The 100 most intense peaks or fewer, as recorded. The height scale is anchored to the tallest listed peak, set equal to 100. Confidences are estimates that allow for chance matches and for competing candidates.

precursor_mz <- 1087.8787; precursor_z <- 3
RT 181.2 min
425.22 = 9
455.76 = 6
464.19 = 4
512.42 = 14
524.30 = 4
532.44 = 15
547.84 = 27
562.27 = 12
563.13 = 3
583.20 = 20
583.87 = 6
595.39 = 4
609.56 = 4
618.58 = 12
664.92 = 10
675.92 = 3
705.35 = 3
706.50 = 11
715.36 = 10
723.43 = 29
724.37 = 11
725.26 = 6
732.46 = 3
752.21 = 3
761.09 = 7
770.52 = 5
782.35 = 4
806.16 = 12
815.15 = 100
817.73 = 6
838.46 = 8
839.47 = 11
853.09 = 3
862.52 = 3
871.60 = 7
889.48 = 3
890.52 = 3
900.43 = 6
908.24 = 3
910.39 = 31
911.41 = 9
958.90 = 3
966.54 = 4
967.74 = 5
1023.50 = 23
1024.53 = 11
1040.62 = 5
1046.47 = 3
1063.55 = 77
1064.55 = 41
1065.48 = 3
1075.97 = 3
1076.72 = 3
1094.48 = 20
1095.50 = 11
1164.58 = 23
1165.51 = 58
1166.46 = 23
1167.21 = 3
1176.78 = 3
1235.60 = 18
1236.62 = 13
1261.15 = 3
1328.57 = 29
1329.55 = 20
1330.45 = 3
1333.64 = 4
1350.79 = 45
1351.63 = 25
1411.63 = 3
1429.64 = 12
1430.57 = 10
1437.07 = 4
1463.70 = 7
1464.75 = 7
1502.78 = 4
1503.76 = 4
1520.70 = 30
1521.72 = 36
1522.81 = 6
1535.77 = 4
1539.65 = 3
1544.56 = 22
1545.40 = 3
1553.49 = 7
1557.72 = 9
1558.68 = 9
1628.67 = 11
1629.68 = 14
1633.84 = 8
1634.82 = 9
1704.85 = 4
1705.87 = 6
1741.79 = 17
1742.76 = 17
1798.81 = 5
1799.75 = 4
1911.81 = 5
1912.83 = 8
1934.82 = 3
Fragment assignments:
- 815.15: b14++
- 1063.55: y9
- 1165.51: b10
- 1350.79: y26++ or y12
- 1064.55: y9 isotope
- 910.39: b7
- 1520.70: y14
- 723.43: y6
- 1328.57: b11
- 547.84: b9++
- 1164.58: y10
- 1166.46: b10 isotope
- 1023.50: b8
- 1544.56: b28++
- 1329.55: b11 isotope
- 1094.48: b9
- 583.20: b10++ or y10++
- 1235.60: y11
- 1742.76: b15 isotope
- 1741.79: b15
- 532.44: y9++
- 512.42: b8++
- 1629.68: b14 isotope
- 1236.62: y11 isotope
- 562.27: b3
- 1429.64: b12
- 618.58: y11++
- 1024.53: b8 isotope
- 724.37: y6 isotope
- 1628.67: b14
- 839.47: b6
- 1095.50: b9 isotope
- 715.36: b12++
- 664.92: b11++
- 1430.57: b12 isotope
- 1557.72: b13
- 1634.82: y15 isotope
- 425.22: y3
- 911.41: b7 isotope
- 1558.68: b13 isotope
- 838.46: y7
- 1633.84: y15
- 761.09: y14++
- 871.60: b15++
- 1464.75: y13 isotope
- 1463.70: y13
- 1911.81: b17
- 1798.81: b16
- 1799.75: b16 isotope
- 1503.76: y14-NH3
- 1502.78: y14-H2O
- 595.39: y5
- 524.30: y4
- 1704.85: y16
- 966.54: y8
- 782.35: b5
- 1333.64: y12-NH3
- 853.09: y16++
- 862.52: b15-H2O++
- 1176.78: y22++
- 1539.65: b13-H2O
- 563.13: b3 isotope
- 705.35: y6-H2O
- 732.46: y13++
- 1046.47: y9-NH3
- 675.92: y12++
- 1411.63: b12-H2O
Candidate: (tmt)-C(cam)GDYGGALAAYTQALGLDATPQDQAVLHR
Certainty: secure, 99%
Modified residues: a TMT 6/10/11-plex tag on the N-terminus and carbamidomethylation on C1
Chemical formula: C138[13C]4H222N39[15N]O46S
Monoisotopic mass: 3260.6087 Da
Backbone bonds with an ion: 24 of 28
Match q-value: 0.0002
Source protein: Protein unc-45 homolog A (UNC45A, Q9H3U1)
Residues: 34-62
Species: Homo sapiens
Observed mass: 3260.614 Da
Order taken from the database: C1-D3, Y4-G5, L27-H28

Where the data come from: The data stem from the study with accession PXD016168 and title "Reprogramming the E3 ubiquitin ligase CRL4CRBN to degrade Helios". Species of origin: Homo sapiens. Experimental condition: run type: fraction series; strain: Jurkat; material: cells; health: T-cell acute lymphoblastic leukemia cell line; time: 4 hours; tmt channels: vehicle (DMSO) x3, ALV1 1 µM, ALV2 1 µM; fraction: 5. The sample was digested using trypsin. The peptide ions were fragmented by CID; the mass spectrometer was Orbitrap Fusion Lumos. Low-resolution MS/MS; allow 0.5 m/z on fragment masses.